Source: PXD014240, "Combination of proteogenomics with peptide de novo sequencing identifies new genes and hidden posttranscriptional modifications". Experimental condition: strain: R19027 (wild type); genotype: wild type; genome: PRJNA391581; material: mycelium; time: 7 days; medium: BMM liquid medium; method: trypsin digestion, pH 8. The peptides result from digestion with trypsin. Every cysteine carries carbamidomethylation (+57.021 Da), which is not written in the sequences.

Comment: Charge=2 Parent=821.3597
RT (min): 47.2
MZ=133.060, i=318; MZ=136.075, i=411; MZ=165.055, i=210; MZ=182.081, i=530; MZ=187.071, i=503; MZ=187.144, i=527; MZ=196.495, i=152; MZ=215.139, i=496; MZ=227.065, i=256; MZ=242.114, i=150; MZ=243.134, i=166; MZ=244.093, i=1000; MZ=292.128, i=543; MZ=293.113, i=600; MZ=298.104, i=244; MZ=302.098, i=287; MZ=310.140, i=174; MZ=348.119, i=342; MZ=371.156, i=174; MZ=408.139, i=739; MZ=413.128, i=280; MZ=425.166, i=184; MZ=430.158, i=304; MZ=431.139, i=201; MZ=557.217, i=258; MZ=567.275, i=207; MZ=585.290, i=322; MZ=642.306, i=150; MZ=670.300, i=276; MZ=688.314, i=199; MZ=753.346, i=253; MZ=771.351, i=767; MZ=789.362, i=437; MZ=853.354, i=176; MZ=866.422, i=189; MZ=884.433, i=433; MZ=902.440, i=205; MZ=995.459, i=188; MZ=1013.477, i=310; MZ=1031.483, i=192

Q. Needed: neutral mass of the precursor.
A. That works out to 1640.705 Da: (m/z − 1.00728) × 2.

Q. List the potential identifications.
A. TLTGTEGEIEGEDQY (prob. 99%)

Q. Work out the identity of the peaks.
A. 182.08 = y1; 310.14 = y2; 425.17 = y3; 853.35 = y7; 215.14 = b2; 789.36 = b8; 902.44 = b9; 1031.48 = b10; 292.13 = y2-H2O; 293.11 = y2-NH3; 408.14 = y3-NH3; 585.29 = b6-H2O; 642.31 = b7-H2O; 771.35 = b8-H2O; 884.43 = b9-H2O; 1013.48 = b10-H2O; 187.14 = a2; 187.07 = int. EG; 243.13 = int. EI; 244.09 = int. DQ; 302.10 = int. GED; 430.16 = int. GEDQ; 431.14 = int. EGED; 136.08 = Imm-Y